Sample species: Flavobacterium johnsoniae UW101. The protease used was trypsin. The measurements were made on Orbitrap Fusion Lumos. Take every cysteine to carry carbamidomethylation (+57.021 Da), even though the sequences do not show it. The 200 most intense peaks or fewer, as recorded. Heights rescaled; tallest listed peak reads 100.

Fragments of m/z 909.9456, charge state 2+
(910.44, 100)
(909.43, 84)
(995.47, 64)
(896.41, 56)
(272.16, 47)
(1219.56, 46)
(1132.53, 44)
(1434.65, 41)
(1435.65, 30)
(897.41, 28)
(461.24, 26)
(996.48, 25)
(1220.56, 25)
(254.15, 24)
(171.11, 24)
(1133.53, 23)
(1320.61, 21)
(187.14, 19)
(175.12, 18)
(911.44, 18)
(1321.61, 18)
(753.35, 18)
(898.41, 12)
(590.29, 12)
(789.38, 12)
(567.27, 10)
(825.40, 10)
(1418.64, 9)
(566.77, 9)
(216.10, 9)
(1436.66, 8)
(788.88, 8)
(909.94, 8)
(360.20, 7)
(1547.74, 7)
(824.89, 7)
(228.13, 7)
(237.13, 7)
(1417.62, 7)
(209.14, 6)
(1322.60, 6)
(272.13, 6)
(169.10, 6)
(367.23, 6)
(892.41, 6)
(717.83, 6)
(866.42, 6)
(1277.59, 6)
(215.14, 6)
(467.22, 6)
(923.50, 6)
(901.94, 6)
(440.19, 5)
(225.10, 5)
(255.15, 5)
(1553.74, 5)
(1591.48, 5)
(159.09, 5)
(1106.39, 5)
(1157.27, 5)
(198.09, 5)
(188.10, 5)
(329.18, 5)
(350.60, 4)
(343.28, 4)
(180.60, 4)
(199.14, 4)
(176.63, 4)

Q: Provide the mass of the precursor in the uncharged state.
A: Multiplying (m/z − 1.00728) by 2 gives a neutral mass of 1817.877 Da.

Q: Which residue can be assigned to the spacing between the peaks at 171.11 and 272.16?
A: The interval measures 101.05 and matches threonine (T), residue mass 101.05.

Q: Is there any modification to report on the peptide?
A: Yes, it is modified: methylation on E10.

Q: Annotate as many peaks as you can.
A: 175.12: y1, 360.20: y3, 461.24: y4, 590.29: y5, 753.35: y6, 896.41: y7, 995.47: y8, 1132.53: y9, 566.77: y9^2+, 1219.56: y10, 1320.61: y11, 1434.65: y12, 717.83: y12^2+, 1547.74: y13, 824.89: y14^2+, 171.11: b2, 272.16: b3, 272.13: y2-NH3, 1417.62: y12-NH3, 254.15: b3-H2O, 367.23: b4-H2O, 909.94: precursor^2+, 187.14: int. IT-CO, 188.10: int. NT-CO, 198.09: int. NT-H2O, 209.14: int. HV-CO, 215.14: int. IT, 216.10: int. NT, 225.10: int. SH, 228.13: int. IN, 237.13: int. HV, 329.18: int. TIN, 440.19: int. NTSH, 467.22: int. SHVE(+14.02), 255.15: b3-H2O isotope, 567.27: y9^2+ isotope, 897.41: y7 isotope, 898.41: y7 2nd isotope, 996.48: y8 isotope, 1133.53: y9 isotope, 1220.56: y10 isotope, 1321.61: y11 isotope, 1322.60: y11 2nd isotope, 1435.65: y12 isotope, 1436.66: y12 2nd isotope

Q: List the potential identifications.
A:
1) GITINTSHVE(+14.02)YETANR, probability 90%

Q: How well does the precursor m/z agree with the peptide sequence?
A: The computed m/z is 909.9527; the error is therefore -7.8 ppm.

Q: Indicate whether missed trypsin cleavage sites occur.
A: None.

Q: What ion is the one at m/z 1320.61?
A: m/z 1320.61 corresponds to y11, i.e. the last 11 residues (TSHVEYETANR), charge 1+.